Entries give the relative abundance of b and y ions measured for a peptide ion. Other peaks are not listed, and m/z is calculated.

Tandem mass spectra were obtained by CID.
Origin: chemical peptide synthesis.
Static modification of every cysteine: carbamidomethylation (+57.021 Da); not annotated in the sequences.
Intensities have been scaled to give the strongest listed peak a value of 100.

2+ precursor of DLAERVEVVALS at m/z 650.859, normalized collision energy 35
219.134 3 y_2
229.118 1 b_2
290.171 4 y_3
300.155 1 b_3
389.239 4 y_4
407.209 1 b_7++
429.198 1 b_4
456.743 1 b_8++
488.308 2 y_5
501.285 1 y_9++
506.277 5 b_9++
541.796 43 b_10++
585.299 5 b_5
593.346 1 y_11++
598.338 100 b_11++
617.350 1 y_6
684.367 1 b_6
716.419 1 y_7
813.410 4 b_7
872.520 1 y_8
912.479 10 b_8
1001.563 1 y_9
1011.547 19 b_9
1072.600 1 y_10
1082.584 17 b_10
1185.684 1 y_11
1195.668 1 b_11

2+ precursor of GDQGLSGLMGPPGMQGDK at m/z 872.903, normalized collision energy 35
262.140 1 y_2
301.114 1 b_3
319.161 2 y_3
358.136 1 b_4
447.220 2 y_4
471.220 3 b_5
509.228 1 y_10++
558.252 3 b_6
578.260 3 y_5
594.281 1 y_12++
615.273 4 b_7
635.282 3 y_6
694.339 7 y_14++
728.357 11 b_8
732.334 5 y_7
786.879 7 y_16++
829.387 100 y_8
844.393 13 y_17++
859.398 14 b_9
886.409 40 y_9
916.419 29 b_10
1013.472 4 b_11
1017.449 27 y_10
1110.525 2 b_12
1130.533 5 y_11
1167.546 2 b_13
1187.555 14 y_12
1274.587 16 y_13
1298.587 4 b_14
1387.671 1 y_14
1426.645 3 b_15
1444.692 3 y_15
1483.667 3 b_16
1572.751 1 y_16
1598.694 4 b_17

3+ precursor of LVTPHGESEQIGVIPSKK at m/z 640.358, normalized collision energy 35
213.160 5 b_2
230.150 1 y_4++
275.208 1 y_2
303.174 1 b_6++
314.207 9 b_3
336.226 1 y_6++
362.240 2 y_3
364.737 5 y_7++
411.211 3 b_8++
411.260 3 b_4
421.279 6 y_8++
459.293 27 y_4
485.308 5 y_9++
539.762 14 b_10++
548.319 6 b_5
549.830 3 y_10++
572.377 14 y_5
593.346 6 y_11++
596.304 19 b_11++
605.341 8 b_6
624.815 15 b_12++
671.445 9 y_6
674.349 10 b_13++
686.378 8 y_13++
728.466 52 y_7
730.891 5 b_14++
734.383 4 b_7
754.907 25 y_14++
779.417 4 b_15++
803.433 100 y_15++
821.415 3 b_8
841.551 16 y_8
853.957 82 y_16++
903.491 8 y_17++
950.458 5 b_9
969.609 1 y_9
1078.516 11 b_10
1098.652 1 y_10
1185.684 1 y_11
1191.600 2 b_11
1248.622 2 b_12
1347.690 1 b_13
1371.748 1 y_13
1460.774 1 b_14

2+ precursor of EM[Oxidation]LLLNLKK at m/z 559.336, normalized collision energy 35
275.208 13 y_2
277.085 18 b_2
308.213 2 y_5++
364.755 3 y_6++
388.292 14 y_3
390.169 19 b_3
421.297 17 y_7++
486.283 13 b_8++
494.815 52 y_8++
502.335 65 y_4
503.253 38 b_4
615.419 100 y_5
616.337 36 b_5
728.503 66 y_6
730.380 7 b_6
841.587 87 y_7
843.464 20 b_7
971.559 28 b_8
988.622 3 y_8

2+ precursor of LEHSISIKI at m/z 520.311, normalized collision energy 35
230.660 1 y_4++
234.116 1 b_4++
243.134 9 b_2
260.197 21 y_2
334.174 2 b_6++
373.281 6 y_3
380.193 13 b_3
390.716 20 b_7++
399.248 100 y_7++
454.764 45 b_8++
460.313 12 y_4
463.769 43 y_8++
467.225 6 b_4
573.397 6 y_5
580.309 11 b_5
660.429 20 y_6
667.341 9 b_6
780.425 30 b_7
797.488 26 y_7
908.520 5 b_8
926.531 2 y_8

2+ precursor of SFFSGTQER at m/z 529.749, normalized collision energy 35
175.119 6 y_1
235.108 37 b_2
267.138 1 y_4++
304.162 7 y_2
339.164 1 y_6++
382.176 23 b_3
412.698 55 y_7++
432.220 7 y_3
469.208 18 b_4
486.233 5 y_8++
590.289 40 y_5
627.277 3 b_6
677.321 65 y_6
755.336 3 b_7
824.390 100 y_7
884.378 4 b_8
971.458 1 y_8

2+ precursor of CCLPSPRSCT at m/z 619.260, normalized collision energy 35
280.096 1 y_2
310.645 1 y_5++
321.069 19 b_2
354.161 1 y_6++
367.128 1 y_3
402.687 3 y_7++
434.153 54 b_3
436.199 1 b_7++
459.229 4 y_8++
523.229 3 y_4
531.205 3 b_4
539.244 1 y_9++
559.731 11 b_9++
707.314 5 y_6
715.290 1 b_6
804.367 100 y_7
871.391 2 b_7
917.451 16 y_8
958.423 1 b_8
1077.482 1 y_9
1118.454 1 b_9

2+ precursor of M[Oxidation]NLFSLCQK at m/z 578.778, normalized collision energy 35
262.086 26 b_2
274.647 1 y_4++
275.171 3 y_2
318.163 1 y_5++
375.170 62 b_3
391.697 1 y_6++
435.202 24 y_3
448.239 1 y_7++
505.260 3 y_8++
522.238 18 b_4
548.286 17 y_4
609.270 3 b_5
635.318 67 y_5
722.354 5 b_6
782.387 100 y_6
882.385 2 b_7
895.471 26 y_7
1009.514 3 y_8
1010.443 5 b_8

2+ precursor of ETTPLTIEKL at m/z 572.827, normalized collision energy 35
231.098 17 b_2
260.197 60 y_2
302.189 6 y_5++
332.145 8 b_3
389.239 75 y_3
407.258 76 y_7++
429.198 4 b_4
457.781 67 y_8++
502.324 96 y_4
542.282 14 b_5
603.371 64 y_5
643.330 4 b_6
716.455 3 y_6
756.414 6 b_7
813.508 100 y_7
885.456 27 b_8
914.556 36 y_8
1013.551 23 b_9
1015.603 8 y_9